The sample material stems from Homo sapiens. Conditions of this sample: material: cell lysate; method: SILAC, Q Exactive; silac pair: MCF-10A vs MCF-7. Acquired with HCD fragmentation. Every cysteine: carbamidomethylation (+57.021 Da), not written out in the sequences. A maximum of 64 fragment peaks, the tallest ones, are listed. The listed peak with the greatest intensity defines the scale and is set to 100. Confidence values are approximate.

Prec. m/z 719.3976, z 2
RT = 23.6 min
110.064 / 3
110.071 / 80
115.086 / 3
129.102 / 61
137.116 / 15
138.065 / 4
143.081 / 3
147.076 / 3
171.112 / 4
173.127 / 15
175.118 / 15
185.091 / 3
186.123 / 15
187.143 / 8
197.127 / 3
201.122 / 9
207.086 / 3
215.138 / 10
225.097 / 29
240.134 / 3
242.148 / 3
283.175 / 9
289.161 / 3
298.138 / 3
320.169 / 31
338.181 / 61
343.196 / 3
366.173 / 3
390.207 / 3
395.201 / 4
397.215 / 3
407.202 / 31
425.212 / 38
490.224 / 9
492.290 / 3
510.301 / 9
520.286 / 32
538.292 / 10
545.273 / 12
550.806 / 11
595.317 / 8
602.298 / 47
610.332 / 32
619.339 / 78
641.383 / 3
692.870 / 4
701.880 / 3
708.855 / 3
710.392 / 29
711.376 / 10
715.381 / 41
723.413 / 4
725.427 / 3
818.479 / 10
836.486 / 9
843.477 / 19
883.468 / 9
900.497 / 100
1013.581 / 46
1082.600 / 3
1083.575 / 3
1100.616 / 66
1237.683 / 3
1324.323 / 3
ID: SLHSIGKIGGAQNR 99%
Modifications: none
Calculated monoisotopic mass: 1436.7848 Da
Residues the ladder does not order: S1-L2, G10-Q12
Annotation:
ion	m/z
y_9	900.497
imm. H	110.071
y_12++	619.339
y_11	1100.616
b_3	338.181
y_6	602.298
y_10	1013.581
y_7	715.381
b_4	425.212
b_5-H2O	520.286
y_12-H2O++	610.332
b_3-H2O	320.169
b_4-H2O	407.202
prec-H2O++	710.392
int(HS)	225.097
y_8	843.477
y_1	175.118
int(GK)	186.123
a_2	173.127
y_5	545.273
y_11++	550.806
b_5	538.292
b_8-H2O	818.479
y_9-NH3	883.468
a_5	510.301
b_8	836.486
b_2	201.122
b_6	595.317
b_7	723.413
int(IG)	171.112
int(HSIG)	395.201
int(HS-H2O)	207.086
a_4	397.215
y_2	289.161
y_11-NH3	1083.575
y_11-H2O	1082.600
y_12	1237.683